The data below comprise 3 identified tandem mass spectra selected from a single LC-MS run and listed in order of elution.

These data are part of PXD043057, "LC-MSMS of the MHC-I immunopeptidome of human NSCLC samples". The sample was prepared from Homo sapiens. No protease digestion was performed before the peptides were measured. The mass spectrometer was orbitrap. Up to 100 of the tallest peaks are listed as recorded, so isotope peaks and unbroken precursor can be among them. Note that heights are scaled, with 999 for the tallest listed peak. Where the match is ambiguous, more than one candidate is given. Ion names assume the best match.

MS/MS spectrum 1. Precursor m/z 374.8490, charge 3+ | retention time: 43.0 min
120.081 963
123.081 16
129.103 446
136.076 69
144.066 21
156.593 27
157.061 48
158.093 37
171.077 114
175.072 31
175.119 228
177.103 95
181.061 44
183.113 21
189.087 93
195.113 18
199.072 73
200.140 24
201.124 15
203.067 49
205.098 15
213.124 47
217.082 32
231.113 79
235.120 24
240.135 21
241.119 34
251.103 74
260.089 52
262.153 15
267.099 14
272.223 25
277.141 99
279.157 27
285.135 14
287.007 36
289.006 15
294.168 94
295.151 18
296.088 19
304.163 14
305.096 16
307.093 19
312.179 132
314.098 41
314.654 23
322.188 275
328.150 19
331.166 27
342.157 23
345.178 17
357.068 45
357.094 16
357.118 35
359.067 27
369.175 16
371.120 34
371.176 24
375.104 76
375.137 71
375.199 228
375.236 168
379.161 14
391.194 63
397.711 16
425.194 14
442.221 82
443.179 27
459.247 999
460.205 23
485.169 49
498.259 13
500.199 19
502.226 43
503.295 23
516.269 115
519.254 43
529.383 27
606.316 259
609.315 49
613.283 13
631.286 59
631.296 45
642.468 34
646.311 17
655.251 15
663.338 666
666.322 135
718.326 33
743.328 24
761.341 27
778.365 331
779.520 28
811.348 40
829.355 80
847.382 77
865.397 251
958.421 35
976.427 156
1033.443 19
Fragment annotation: 322.188 (y2 +RF), 459.247 (y3 +H), 606.316 (y4 +F), 663.338 (y5 +G), 778.365 (y6 +D), 865.397 (y7 +S), 345.178 (b3 +KES), 460.205 (b4 +D), 442.221 (y3-17), 295.151 (y4-17^2), 646.311 (y5-17), 761.341 (y6-17), 847.382 (y7-18), 976.427 (y8-18), 240.135 (b2-18), 241.119 (b2-17), 328.150 (b3-17), 443.179 (b4-17), 500.199 (b5-17), 369.175 (precursor-17^3), 175.072 (SD-28 internal), 177.103 (GF-28 internal), 189.087 (ES-28 internal), 199.072 (ES-18 internal), 203.067 (SD internal), 205.098 (GF internal), 217.082 (ES internal), 260.089 (SDG internal), 285.135 (FH internal), 294.168 (HR internal), 342.157 (GFH internal), 498.259 (GFHR internal), 120.081 (immonium F)
Interpretation: KESDGFHRF
Match confidence: 0.99
Modifications: none | Molecular formula: C50H71N15O15 | Error: -0.2 ppm | Intensity explained: 57%

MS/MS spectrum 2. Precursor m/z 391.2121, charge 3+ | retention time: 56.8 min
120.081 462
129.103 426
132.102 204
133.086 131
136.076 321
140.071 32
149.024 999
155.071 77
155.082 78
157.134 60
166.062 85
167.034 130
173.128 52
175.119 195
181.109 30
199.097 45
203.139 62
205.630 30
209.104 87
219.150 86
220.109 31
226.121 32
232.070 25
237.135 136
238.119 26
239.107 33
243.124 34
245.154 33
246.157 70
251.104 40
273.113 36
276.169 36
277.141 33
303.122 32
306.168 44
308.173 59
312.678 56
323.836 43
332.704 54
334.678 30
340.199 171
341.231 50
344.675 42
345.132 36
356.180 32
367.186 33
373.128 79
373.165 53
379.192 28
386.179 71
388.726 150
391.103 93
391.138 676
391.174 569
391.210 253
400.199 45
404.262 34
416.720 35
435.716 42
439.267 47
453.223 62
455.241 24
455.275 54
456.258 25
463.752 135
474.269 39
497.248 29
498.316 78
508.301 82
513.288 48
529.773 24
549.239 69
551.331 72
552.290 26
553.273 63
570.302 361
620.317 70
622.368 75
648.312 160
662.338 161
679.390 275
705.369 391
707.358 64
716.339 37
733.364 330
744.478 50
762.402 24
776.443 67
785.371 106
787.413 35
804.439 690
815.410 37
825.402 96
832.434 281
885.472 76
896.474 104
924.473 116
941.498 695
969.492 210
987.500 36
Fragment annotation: 132.102 (y1 +L), 203.139 (y2 +A), 340.199 (y3 +H), 439.267 (y4 +V), 733.364 (b6), 367.186 (b6^2), 832.434 (b7 +V), 416.720 (b7^2), 969.492 (b8 +H), 716.339 (b6-17), 815.410 (b7-17), 705.369 (a6), 804.439 (a7), 941.498 (a8), 391.210 (precursor^3), 136.076 (immonium Y)
Interpretation: NYRVEAVHAL
Match confidence: 0.99
Modifications: none | Molecular formula: C52H82N16O15 | Error: -0.1 ppm | Intensity explained: 31%

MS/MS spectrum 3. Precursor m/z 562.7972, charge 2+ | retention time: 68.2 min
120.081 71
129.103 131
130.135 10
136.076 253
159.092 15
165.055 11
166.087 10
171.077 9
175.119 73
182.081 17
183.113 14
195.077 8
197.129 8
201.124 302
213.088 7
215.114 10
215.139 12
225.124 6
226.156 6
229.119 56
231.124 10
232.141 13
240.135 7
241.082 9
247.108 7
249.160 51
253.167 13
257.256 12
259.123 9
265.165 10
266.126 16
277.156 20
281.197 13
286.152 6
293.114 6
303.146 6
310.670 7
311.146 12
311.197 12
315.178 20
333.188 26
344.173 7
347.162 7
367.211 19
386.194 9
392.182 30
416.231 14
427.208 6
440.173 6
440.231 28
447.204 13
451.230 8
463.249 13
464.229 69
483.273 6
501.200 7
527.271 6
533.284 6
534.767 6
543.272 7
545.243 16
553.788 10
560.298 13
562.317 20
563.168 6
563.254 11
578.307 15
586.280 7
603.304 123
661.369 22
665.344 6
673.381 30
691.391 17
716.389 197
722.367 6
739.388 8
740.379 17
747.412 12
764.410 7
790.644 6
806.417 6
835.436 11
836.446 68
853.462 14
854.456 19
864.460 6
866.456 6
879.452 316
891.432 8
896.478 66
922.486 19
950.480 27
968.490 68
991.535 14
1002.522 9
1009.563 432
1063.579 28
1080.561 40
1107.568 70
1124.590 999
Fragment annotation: 175.119 (y1 +R), 232.141 (y2 +G), 333.188 (y3 +T), 464.229 (y4 +M), 310.670 (y5^2 +R), 367.211 (y6^2 +L), 896.478 (y7 +Y), 1009.563 (y8 +I), 229.119 (b2 +DI), 392.182 (b3 +Y), 661.369 (b5 +LR), 950.480 (b8 +MTG), 215.114 (y2-17), 315.178 (y3-18), 447.204 (y4-17), 603.304 (y5-17), 716.389 (y6-17), 879.452 (y7-17), 440.231 (y7-17^2), 201.124 (a2), 922.486 (a8), 1124.590 (precursor), 249.160 (IY-28 internal), 277.156 (IY internal), 136.076 (immonium Y)
Interpretation: DIYLRMTGR
Match confidence: 0.99
Modifications: none | Molecular formula: C48H81N15O14S | Error: -0.9 ppm | Intensity explained: 73%